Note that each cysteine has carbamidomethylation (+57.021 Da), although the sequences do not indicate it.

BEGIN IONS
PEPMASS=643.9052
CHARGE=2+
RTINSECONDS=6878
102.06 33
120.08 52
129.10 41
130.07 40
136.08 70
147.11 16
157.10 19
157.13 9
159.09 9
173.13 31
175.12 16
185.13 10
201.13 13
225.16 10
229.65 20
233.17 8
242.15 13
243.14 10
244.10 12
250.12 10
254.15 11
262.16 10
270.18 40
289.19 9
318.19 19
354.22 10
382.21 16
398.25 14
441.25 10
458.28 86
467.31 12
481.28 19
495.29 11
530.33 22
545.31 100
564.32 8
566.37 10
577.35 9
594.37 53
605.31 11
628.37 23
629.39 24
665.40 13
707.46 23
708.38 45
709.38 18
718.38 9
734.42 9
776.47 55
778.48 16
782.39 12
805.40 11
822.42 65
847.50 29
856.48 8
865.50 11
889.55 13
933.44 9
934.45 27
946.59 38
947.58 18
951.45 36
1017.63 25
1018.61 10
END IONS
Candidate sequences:
- VGLGFAIAAAVVAK [0.40]
- anything else [0.60]
Ions assigned:
* 120.08 = immonium F
* 129.10 = a2
* 147.11 = y1
* 157.10 = b2
* 201.13 = y2-NH3
* 242.15 = internal AAV
* 270.18 = b3
* 318.19 = internal LGF
* 545.31 = b6
* 594.37 = y13++
* 629.39 = y7
* 1017.63 = y11

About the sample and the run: Sample: Homo sapiens. Sample details: strain: HK-2; material: cells; treatment: sodium oxalate. The protease used was trypsin. Fragmentation was carried out by HCD, with Q Exactive as the instrument.